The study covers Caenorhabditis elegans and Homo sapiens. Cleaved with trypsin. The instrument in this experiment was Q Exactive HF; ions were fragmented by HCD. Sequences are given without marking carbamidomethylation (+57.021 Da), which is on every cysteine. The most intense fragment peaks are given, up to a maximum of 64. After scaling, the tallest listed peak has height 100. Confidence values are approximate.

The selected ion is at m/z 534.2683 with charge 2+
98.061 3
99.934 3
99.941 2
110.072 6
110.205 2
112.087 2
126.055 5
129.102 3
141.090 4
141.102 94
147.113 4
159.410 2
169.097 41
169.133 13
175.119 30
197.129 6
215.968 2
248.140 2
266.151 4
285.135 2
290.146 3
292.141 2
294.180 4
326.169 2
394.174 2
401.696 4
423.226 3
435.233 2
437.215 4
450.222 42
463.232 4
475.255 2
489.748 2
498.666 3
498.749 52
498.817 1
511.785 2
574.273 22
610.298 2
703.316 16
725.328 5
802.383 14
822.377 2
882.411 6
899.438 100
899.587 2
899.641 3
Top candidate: APPVEHFDR
Match confidence: 99%
Runners-up: nothing close
Mods: none | Molecular formula: C48H70N14O14 | Calculated mass: 1066.5196 Da | Error: +2.3 ppm | Bond coverage: 8 of 8 | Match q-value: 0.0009 | Protein match: ATP synthase subunit d, mitochondrial (atp-5, Q17763) | Species: Caenorhabditis elegans | Precursor neutral mass: 1066.522 Da | Stretches of unproven order: none
Peak identities:
98.061 3 ?
99.934 3 ?
99.941 2 ?
110.072 6 immonium H
110.205 2 ?
112.087 2 immonium R-NH3
126.055 5 ?
129.102 3 ?
141.090 4 ?
141.102 94 a2
147.113 4 ?
159.410 2 ?
169.097 41 b2
169.133 13 int PV-CO
175.119 30 y1
197.129 6 int PV
215.968 2 ?
248.140 2 b3-H2O
266.151 4 b3
285.135 2 int HF
290.146 3 y2
292.141 2 ?
294.180 4 int PPV
326.169 2 int PVE
394.174 2 ?
401.696 4 y6(2+)
423.226 3 int PPVE
435.233 2 ?
437.215 4 y3
450.222 42 y7(2+)
463.232 4 int PVEH
475.255 2 ?
489.748 2 y8-H2O(2+)
498.666 3 ?
498.749 52 y8(2+)
498.817 1 ?
511.785 2 ?
574.273 22 y4
610.298 2 int PVEHF
703.316 16 y5
725.328 5 int PVEHFD
802.383 14 y6
822.377 2 ?
882.411 6 y7-NH3
899.438 100 y7
899.587 2 ?
899.641 3 ?